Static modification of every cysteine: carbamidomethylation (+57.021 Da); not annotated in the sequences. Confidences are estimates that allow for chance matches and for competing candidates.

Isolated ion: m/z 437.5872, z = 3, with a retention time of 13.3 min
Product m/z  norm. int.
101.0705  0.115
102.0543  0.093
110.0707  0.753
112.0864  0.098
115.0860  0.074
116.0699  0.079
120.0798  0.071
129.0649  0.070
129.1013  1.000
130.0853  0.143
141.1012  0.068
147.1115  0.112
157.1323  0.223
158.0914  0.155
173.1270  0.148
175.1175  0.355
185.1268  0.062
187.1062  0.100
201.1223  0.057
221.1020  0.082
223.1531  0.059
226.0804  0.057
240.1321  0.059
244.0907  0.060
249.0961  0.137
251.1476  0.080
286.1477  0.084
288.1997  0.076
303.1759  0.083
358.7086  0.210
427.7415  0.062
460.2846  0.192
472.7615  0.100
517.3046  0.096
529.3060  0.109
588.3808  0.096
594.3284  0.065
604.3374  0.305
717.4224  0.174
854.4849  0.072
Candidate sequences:
1. KTVQHLSTLGAR | 0.99
Modifications: none | Elemental formula: C56H99N19O17 | Monoisotopic mass: 1309.7466 Da | Bonds covered: 6 of 11 | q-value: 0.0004 | Source protein: Uncharacterized RNA methyltransferase SCO5901 (SCO5901, O54099) | Measured neutral mass: 1309.740 Da | Stretches of unproven order: K1-Q4, T8-L9, G10-A11
Explained peaks:
101.07 imm. Q
110.07 imm. H
112.09 imm. R-NH3
158.09 y1-NH3
175.12 y1
286.15 y3-NH3
303.18 y3
427.74 y8 2+
517.30 y5
594.33 b5
604.34 y6
717.42 y7
854.48 y8

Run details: Sample source (organism): Streptomyces coelicolor A3(2). Conditions of this sample: strain: A3(2); material: 70S ribosome fraction; genotype: wblC deletion mutant; treatment: tetracycline; dose: 0.25 µg/ml; time: 2 h. Digestion enzyme: trypsin. Spectra from Q Exactive, fragmentation method HCD.